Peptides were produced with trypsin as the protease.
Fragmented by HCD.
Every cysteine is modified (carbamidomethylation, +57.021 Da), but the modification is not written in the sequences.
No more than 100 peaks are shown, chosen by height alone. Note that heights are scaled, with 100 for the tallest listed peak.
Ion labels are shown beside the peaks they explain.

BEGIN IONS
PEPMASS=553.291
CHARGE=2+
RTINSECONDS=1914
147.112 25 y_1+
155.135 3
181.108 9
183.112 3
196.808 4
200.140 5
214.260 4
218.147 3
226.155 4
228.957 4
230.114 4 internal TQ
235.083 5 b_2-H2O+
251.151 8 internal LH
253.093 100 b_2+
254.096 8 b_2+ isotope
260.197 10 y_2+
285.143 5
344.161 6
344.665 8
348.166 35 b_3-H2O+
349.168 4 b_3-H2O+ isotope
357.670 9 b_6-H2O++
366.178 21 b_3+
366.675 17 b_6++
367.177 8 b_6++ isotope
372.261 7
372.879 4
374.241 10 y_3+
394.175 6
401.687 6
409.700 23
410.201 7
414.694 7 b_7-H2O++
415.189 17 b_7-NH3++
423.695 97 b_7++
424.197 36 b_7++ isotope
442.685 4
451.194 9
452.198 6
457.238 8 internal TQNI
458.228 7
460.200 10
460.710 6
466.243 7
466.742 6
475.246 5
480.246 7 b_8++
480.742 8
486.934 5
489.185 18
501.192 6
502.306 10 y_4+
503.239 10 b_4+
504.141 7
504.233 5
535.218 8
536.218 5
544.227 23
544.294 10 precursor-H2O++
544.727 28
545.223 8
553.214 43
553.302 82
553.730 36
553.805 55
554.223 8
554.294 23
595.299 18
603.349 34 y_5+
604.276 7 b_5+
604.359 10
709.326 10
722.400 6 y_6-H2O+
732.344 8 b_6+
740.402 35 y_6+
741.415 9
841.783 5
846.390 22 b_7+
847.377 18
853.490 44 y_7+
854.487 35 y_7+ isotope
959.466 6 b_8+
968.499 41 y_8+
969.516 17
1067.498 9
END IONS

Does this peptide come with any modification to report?
None to report.

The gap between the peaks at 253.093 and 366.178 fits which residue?
The difference is 113.085, which corresponds to leucine or isoleucine (L/I), residue mass 113.084.

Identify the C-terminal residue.
The residue is lysine (K).

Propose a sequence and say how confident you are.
{"HDLHTQNIK": "confident, 99%"}

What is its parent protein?
Signal transduction protein (B9G79_09230, A0A1Z3N8D7, Bdellovibrio bacteriovorus), residues 267 to 275.

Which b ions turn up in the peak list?
b2, b3, b4, b5, b6, b7 and b8.